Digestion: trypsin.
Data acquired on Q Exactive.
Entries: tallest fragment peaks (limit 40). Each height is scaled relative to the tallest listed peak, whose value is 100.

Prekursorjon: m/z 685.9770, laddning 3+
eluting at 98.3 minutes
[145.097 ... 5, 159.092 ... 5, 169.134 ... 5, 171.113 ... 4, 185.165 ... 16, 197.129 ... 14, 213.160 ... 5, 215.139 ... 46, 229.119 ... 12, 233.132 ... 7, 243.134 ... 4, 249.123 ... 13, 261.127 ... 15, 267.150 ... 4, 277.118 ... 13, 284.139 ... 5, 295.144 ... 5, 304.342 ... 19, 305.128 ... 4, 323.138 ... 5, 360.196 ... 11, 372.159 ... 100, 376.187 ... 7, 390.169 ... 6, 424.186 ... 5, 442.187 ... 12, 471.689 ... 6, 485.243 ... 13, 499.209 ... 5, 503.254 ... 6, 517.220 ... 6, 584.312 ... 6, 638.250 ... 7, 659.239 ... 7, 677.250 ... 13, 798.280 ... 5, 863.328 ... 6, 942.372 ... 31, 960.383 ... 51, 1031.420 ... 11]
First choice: EIM(ox)LVEFFAPWC(cam)GH(ox)C(cam)K [tentative, 55%]
Peak identities:
[145.097 ... 5 "?", 159.092 ... 5 "immonium W", 169.134 ... 5 "?", 171.113 ... 4 "?", 185.165 ... 16 "LV-CO internal", 197.129 ... 14 "?", 213.160 ... 5 "LV internal", 215.139 ... 46 "a2", 229.119 ... 12 "VE internal", 233.132 ... 7 "IM(ox)-CO internal", 243.134 ... 4 "b2", 249.123 ... 13 "EF-CO internal", 261.127 ... 15 "IM(ox) internal", 267.150 ... 4 "FF-CO internal", 277.118 ... 13 "EF internal", 284.139 ... 5 "PW internal", 295.144 ... 5 "FF internal", 304.342 ... 19 "?", 305.128 ... 4 "?", 323.138 ... 5 "?", 360.196 ... 11 "M(ox)LV internal", 372.159 ... 100 "b3-H2O", 376.187 ... 7 "VEF internal", 390.169 ... 6 "b3", 424.186 ... 5 "EFF internal", 442.187 ... 12 "y3-H2O", 471.689 ... 6 "?", 485.243 ... 13 "b4-H2O", 499.209 ... 5 "y4-H2O", 503.254 ... 6 "b4", 517.220 ... 6 "y4", 584.312 ... 6 "b5-H2O", 638.250 ... 7 "?", 659.239 ... 7 "?", 677.250 ... 13 "y5", 798.280 ... 5 "?", 863.328 ... 6 "y6", 942.372 ... 31 "?", 960.383 ... 51 "y7", 1031.420 ... 11 "y8"]